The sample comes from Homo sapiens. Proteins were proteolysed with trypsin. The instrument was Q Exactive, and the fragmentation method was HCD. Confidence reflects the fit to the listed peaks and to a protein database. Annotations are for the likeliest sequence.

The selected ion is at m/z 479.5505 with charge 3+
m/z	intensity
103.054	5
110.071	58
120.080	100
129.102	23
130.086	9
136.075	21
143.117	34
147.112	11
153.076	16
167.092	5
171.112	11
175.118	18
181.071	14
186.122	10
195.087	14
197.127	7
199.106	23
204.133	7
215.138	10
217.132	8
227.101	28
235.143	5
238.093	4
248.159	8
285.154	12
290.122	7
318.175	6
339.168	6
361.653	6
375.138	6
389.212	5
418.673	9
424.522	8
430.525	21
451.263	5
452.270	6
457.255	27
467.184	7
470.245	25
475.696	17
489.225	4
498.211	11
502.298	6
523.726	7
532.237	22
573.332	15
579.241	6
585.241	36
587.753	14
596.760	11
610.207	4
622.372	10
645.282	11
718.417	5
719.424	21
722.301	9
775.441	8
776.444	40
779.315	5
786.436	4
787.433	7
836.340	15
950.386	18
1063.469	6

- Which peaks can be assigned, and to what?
  y1 +R at 175.118, y3 +YC[+57.0215] at 498.211, y4 +S at 585.241, y5 +H at 722.301, y5^2 at 361.653, y6 +G at 779.315, y7 +G at 836.340, y7^2 at 418.673, y8 +N at 950.386, y8^2 at 475.696, y9 +L at 1063.469, y9^2 at 532.237, y10^2 +E at 596.760, y11^2 +P at 645.282, y11^3 at 430.525, y8-NH3^2 at 467.184, y9-NH3^2 at 523.726, y10-H2O^2 at 587.753, a2 at 217.132, internal GH-CO at 167.092, internal GH at 195.087, internal PE-CO at 199.106, internal PE at 227.101, immonium H at 110.071, immonium F at 120.080, immonium Y at 136.075

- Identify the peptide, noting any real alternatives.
  FPELNGGHSYC[+57.0215]R
Estimated probability: 99%
Further peaks fit a co-eluting peptide: GINVALANGK, charge 2, m/z 478.78; its peaks: y1 at 147.112, b2 at 171.112, y2 at 204.133, b3 at 285.154, y3 at 318.175, y4 at 389.212, y5 at 502.298, y6 at 573.332